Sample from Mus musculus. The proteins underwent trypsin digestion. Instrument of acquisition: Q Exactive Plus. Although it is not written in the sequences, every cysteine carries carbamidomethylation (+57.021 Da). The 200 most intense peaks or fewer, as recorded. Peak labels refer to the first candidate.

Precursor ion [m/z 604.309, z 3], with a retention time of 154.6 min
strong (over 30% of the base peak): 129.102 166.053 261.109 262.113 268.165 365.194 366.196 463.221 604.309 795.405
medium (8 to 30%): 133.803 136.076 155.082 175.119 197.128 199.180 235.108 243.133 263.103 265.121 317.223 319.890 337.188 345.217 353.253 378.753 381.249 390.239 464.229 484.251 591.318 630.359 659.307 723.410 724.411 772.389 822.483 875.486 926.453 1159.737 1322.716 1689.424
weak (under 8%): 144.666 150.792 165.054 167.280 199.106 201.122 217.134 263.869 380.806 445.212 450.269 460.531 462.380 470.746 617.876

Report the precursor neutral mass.
A neutral mass of 1809.905 Da follows from (m/z − 1.00728) × 3.

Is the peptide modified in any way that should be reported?
Yes, report oxidation on M16.

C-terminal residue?
Methionine [M].

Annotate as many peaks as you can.
166.053 y1 +M[Oxidation], 265.121 y2 +V, 463.221 y4 +PT, 591.318 y5 +K, 795.405 y7 +GF, 926.453 y8 +M, 1322.716 y12, 263.103 b2 +FD, 659.307 b6, 772.389 b7 +I, 201.122 y2-CH4SO, 445.212 y4-H2O, 235.108 a2, 604.309 precursor^3, 268.165 internal PGL, 381.249 internal PGLI, 464.229 internal MGFK

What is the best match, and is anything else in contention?
FDEPGLILMGFKPTVM[Oxidation]
P(correct): 99%